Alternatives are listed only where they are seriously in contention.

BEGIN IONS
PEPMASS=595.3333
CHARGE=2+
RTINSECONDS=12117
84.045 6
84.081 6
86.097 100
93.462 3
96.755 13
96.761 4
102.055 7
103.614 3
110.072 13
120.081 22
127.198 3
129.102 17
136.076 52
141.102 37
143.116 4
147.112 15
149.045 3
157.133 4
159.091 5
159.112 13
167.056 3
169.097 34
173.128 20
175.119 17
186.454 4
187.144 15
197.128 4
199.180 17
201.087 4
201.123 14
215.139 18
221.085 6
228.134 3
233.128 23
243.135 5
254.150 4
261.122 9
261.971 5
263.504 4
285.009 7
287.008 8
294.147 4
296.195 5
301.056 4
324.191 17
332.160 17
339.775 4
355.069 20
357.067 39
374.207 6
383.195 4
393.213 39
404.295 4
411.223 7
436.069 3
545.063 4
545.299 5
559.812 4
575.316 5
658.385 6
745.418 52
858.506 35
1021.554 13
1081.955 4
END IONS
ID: APYLSIEQLR (prob. 99%)
Elemental formula: C54H88N14O16
Precursor mass error: +1.5 ppm
Protein: 1-phosphatidylinositol 4,5-bisphosphate phosphodiesterase (TRIADDRAFT_61894, B3SC97)
Position in protein: 200-209
Precursor neutral mass: 1188.652 Da
Annotated peaks:
imm(E-H2O) 84.045
imm(L/I) 86.097
imm(E) 102.055
imm(Y) 136.076
a2 141.102
b2 169.097
internal LS-CO 173.128
y1 175.119
internal LS 201.123
internal IE-CO 215.139
internal PY-CO 233.128
internal IE 243.135
internal PY 261.122
b3 332.160
internal PYL 374.207
y4 545.299
y9++ 559.812
y5 658.385
y6 745.418
y7 858.506
y8 1021.554

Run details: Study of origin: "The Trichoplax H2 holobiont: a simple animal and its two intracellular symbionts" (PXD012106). Species: Trichoplax sp. H2. Experimental condition: material: whole animals. The protease here was trypsin. The fragmentation method was HCD, and the measurements were made on Q Exactive.